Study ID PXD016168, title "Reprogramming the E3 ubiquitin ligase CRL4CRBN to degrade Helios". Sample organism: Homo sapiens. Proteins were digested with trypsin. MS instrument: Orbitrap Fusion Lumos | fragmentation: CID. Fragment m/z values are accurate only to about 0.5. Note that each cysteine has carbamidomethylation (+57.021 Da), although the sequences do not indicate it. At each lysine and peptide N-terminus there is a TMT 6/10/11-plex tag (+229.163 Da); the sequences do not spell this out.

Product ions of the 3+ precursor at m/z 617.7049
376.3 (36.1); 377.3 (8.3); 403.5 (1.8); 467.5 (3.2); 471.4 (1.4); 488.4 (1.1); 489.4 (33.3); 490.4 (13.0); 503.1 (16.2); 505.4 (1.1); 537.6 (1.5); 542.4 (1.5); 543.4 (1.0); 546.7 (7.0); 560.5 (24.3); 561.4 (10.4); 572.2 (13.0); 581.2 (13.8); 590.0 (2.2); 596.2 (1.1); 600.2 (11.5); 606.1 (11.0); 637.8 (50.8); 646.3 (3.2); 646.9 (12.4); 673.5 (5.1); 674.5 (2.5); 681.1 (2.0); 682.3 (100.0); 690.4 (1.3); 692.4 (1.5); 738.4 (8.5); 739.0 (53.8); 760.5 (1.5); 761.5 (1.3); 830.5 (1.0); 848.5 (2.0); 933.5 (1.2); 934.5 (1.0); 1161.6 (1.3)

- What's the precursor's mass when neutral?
  Using (m/z − 1.00728) × 3, the mass is 1850.093 Da.

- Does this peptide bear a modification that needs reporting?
  No modification to report.

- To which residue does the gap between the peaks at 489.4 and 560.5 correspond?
  The match is alanine (A): gap 71.1, residue mass 71.0.

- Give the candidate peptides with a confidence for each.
  DTFVLQASSLAIK (99%)

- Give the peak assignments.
  376.3  y1
377.3  y1 M+1
467.5  b6^2
489.4  y2
490.4  y2 M+1
503.1  b7^2
546.7  b8^2
560.5  y3
561.4  y3 M+1
590.0  b9^2
637.8  b10-H2O^2
646.3  b10^2
673.5  y4
682.3  b11^2
738.4  b12^2
933.5  b6